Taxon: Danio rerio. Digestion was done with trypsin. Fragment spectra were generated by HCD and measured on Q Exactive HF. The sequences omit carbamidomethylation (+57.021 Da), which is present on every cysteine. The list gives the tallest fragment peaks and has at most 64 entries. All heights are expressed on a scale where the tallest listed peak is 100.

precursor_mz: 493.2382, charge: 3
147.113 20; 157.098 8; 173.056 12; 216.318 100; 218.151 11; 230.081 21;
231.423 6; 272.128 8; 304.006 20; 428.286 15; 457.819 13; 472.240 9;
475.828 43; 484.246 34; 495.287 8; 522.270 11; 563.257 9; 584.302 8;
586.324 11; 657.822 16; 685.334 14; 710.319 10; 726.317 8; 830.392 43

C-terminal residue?
K, that is, lysine.

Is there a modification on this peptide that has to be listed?
Yes. Reportable: oxidation on M2.

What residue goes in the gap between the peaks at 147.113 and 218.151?
The gap equals 71.038 and corresponds to alanine (A), which has a residue mass of 71.037.

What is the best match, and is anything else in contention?
YM(ox)SIHGSEEPIAK (secure)

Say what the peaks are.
{"y1+ +K": 147.113, "y2+ +A": 218.151, "y4+ +PI": 428.286, "y9++": 484.246, "y11++ +SI": 584.302, "y12++ +M(ox)": 657.822}

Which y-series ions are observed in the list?
y1, y2, y4, y9, y11 and y12.